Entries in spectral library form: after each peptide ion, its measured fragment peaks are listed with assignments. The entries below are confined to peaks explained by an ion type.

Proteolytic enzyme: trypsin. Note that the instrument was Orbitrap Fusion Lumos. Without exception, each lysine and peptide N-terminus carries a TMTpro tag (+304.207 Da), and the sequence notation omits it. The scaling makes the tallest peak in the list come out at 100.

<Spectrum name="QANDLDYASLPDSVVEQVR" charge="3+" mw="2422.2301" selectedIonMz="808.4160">
<mz>136.075 175.119 402.246 433.273 504.308 514.771 531.287 618.352 630.356 733.379 816.455 846.464 931.482 961.489 1028.535 1124.563 1141.622 1195.597 1228.653 1264.607 1282.629 1299.700</mz>
<h>26.25 4.31 5.31 13.11 7.78 7.41 4.38 8.34 15.34 37.11 26.93 11.00 9.37 75.34 100.00 4.87 4.40 4.20 12.47 14.98 5.75 4.66</h>
<ion>"imm(Y)" "y_1+" "y_3+" "b_1+" "b_2+" "y_9++" "y_4+" "b_3+" "y_5+" "b_4+" "y_7+" "b_5+" "y_8+" "b_6+" "y_9+" "b_7+" "y_10+" "b_8+" "y_11+" "b_9-H2O+" "b_9+" "y_12+"</ion>
</Spectrum>
Match probability: 99%

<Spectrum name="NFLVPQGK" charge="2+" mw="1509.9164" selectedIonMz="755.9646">
<mz>305.213 419.258 451.320 508.340 538.328 566.323 651.412 679.408 733.451 747.451 750.480 778.475 832.519</mz>
<h>8.59 12.92 7.33 14.95 5.90 23.16 7.62 46.02 100.00 7.29 6.37 52.10 13.28</h>
<ion>"cleaved tag" "b_1+" "y_1+" "y_2+" "a_2+" "b_2+" "a_3+" "b_3+" "y_4+" "precursor-NH3++" "a_4+" "b_4+" "y_5+"</ion>
</Spectrum>
Match probability: 99%